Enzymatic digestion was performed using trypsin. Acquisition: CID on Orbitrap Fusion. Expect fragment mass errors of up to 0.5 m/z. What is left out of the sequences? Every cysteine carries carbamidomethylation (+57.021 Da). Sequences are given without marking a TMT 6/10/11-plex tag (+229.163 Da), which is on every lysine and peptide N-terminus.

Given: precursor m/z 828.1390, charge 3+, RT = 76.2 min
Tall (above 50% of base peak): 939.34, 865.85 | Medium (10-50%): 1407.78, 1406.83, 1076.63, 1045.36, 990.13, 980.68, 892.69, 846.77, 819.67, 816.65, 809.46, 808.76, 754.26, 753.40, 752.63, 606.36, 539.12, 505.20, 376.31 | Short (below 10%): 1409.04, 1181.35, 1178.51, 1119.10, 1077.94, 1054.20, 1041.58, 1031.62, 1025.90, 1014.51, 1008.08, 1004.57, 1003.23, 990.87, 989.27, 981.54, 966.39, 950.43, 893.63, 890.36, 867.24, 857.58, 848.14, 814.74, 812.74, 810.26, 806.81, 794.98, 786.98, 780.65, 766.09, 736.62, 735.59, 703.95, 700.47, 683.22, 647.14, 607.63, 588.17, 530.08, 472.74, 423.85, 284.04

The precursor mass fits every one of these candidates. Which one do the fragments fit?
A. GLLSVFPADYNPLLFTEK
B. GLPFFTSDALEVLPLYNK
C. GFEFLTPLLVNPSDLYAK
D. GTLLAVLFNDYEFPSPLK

Selected: A, GLLSVFPADYNPLLFTEK.

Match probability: 99%
Interpreted peaks: 376.31 y1+ | 505.20 y2+ | 606.36 y3+ | 753.40 y4+ | 1076.63 y7+ | 539.12 y7++ | 892.69 y13++ | 1014.51 b8+ | 1406.83 b11+ | 703.95 b11++ | 752.63 b12++ | 808.76 b13++ | 865.85 b14++ | 939.34 b15++ | 1054.20 b17++ | 980.68 b16-H2O++ | 1045.36 b17-H2O++ | 754.26 y4+ iso1 | 1407.78 b11+ iso1